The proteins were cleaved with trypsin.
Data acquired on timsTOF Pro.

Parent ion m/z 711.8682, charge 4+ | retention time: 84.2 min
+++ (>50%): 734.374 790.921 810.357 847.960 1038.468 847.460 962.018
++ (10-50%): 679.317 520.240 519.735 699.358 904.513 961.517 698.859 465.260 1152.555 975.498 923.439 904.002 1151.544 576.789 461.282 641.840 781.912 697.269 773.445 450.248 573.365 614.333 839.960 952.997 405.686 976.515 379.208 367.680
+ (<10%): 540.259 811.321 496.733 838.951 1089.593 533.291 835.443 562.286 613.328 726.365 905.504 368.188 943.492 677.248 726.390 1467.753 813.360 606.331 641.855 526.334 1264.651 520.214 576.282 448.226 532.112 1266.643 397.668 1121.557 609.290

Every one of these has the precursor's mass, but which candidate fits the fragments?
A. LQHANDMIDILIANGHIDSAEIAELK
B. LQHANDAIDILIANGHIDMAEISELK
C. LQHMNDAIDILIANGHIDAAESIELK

A
Match counts for b and y ions: 24 for A, 4 for B and 20 for C.

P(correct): 0.99
Assigned peaks: b3 = 379.21, b7 2+ = 405.69, b4 = 450.25, b9 2+ = 519.74, b9 2+ iso1 = 520.24, y5 = 573.37, b10 2+ = 576.28, y11 2+ = 613.33, y12 2+ = 641.84, b6 = 679.32, y13 2+ = 698.86, y13 2+ iso1 = 699.36, y14 2+ = 734.37, y7 = 773.45, b14 2+ = 781.91, y15 2+ = 790.92, b7 = 810.36, y16-NH3 2+ = 838.95, y16 2+ = 847.46, y16 2+ iso1 = 847.96, y17 2+ = 904.00, b8 = 923.44, y18-NH3 2+ = 953.00, y18 2+ = 961.52, y18 2+ iso1 = 962.02, y9 = 975.50, b9 = 1038.47, b10 = 1151.54, b10 iso1 = 1152.56, b11 = 1264.65, y14 = 1467.75